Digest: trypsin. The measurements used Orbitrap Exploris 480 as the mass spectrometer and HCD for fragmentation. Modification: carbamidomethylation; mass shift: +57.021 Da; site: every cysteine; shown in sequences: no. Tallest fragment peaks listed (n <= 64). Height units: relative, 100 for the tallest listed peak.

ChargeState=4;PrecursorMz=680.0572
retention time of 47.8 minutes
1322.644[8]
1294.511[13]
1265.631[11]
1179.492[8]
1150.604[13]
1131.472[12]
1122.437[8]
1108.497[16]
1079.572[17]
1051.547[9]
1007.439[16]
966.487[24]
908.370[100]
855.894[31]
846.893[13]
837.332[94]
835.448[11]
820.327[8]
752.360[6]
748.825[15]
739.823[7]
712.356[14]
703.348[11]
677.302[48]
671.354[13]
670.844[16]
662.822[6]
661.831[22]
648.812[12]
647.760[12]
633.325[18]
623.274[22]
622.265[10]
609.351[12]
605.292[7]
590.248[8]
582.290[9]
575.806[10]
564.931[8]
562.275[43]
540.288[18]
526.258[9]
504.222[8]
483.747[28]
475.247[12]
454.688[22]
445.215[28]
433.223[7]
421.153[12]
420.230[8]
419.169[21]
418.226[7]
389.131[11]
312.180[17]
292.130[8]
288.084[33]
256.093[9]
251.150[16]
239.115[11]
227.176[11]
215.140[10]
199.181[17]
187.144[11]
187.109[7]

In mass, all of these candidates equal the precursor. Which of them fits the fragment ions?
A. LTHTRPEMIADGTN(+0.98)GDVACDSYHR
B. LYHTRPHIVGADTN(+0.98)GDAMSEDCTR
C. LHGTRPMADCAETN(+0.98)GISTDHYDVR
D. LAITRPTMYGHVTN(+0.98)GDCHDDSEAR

A. A count of matched b and y ions gives 30 for A, 2 for B, 1 for C and 0 for D.

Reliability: 99%
Labelled peaks:
y2	312.180
y3	475.247
y4	562.275
y5	677.302
y6	837.332
y6^2	419.169
y7	908.370
y7^2	454.688
y8	1007.439
y8^2	504.222
y10	1179.492
y10^2	590.248
y11	1294.511
y11^2	647.760
b2	215.140
b5	609.351
b7	835.448
b7^2	418.226
b8	966.487
b8^2	483.747
b9	1079.572
b9^2	540.288
b10	1150.604
b10^2	575.806
b11	1265.631
b11^2	633.325
b12	1322.644
b12^2	661.831
b13^2	712.356
b16^2	855.894
b13-H2O^2	703.348
b16-H2O^2	846.893
a2	187.144
int. TH	239.115
int. N(+0.98)GD	288.084
int. DGTN(+0.98)	389.131
int. EMIA	445.215